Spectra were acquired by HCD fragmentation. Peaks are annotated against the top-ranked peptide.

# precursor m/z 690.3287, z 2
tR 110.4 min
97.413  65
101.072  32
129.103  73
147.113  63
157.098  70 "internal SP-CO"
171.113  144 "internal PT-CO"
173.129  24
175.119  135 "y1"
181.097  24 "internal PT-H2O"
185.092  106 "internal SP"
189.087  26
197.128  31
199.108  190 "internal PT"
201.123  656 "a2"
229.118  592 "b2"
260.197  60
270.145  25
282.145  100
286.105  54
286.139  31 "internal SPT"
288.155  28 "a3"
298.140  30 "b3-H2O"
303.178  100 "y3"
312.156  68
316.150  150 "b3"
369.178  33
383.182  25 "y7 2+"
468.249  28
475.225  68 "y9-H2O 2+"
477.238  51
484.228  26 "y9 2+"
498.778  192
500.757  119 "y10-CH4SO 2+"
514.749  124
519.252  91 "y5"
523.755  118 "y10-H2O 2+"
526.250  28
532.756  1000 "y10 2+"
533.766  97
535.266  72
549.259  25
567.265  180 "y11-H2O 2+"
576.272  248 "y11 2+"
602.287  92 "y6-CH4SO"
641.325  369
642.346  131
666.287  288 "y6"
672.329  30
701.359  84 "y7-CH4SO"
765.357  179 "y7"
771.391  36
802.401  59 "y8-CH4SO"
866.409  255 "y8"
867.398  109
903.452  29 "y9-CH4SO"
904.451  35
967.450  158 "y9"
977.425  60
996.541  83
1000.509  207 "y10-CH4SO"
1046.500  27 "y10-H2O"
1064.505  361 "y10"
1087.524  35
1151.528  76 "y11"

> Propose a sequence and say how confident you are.
1. DLSPTTVM[+15.9949]SEGAR	very high

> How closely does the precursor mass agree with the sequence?
Computed m/z 690.3272, giving +2.2 ppm error.

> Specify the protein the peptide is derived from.
Flavin reductase (NADPH) (BLVRB, P30043), residues 80 to 92.